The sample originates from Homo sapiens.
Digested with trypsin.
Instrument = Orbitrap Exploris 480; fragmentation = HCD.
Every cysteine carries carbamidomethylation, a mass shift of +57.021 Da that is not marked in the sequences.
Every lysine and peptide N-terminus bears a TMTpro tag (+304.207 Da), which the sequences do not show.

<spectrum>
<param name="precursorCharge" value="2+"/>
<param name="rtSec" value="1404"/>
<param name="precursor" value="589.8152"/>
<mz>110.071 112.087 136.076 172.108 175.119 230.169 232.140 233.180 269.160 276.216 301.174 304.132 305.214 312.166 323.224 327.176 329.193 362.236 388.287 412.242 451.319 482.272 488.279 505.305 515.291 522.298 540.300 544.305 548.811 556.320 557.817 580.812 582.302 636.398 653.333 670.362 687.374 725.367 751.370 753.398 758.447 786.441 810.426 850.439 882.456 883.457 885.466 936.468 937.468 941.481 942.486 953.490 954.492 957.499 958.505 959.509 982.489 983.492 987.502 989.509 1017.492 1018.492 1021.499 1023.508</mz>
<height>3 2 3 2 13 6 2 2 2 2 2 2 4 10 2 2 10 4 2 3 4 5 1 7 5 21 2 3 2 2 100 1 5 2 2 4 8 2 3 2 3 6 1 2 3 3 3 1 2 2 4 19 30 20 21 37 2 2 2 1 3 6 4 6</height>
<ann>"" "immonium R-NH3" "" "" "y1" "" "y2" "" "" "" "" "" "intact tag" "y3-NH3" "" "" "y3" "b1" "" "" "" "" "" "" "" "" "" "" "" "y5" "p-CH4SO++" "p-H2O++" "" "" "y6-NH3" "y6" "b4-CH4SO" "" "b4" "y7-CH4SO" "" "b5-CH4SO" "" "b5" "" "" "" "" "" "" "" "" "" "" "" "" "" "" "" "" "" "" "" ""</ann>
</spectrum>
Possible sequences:
* GM[+15.9949]NQVPGR (fairly confident)
Molecular formula: C42[13C]7H84N14[15N]2O15S
Theoretical neutral mass: 1177.6198 Da
Precursor error: -3.4 ppm
Share of listed intensity explained: 40%
Cleavages seen: 7 of 7
Source protein: WD repeat-containing protein 91 (WDR91, A4D1P6)
Residues: 534-541
Species: Homo sapiens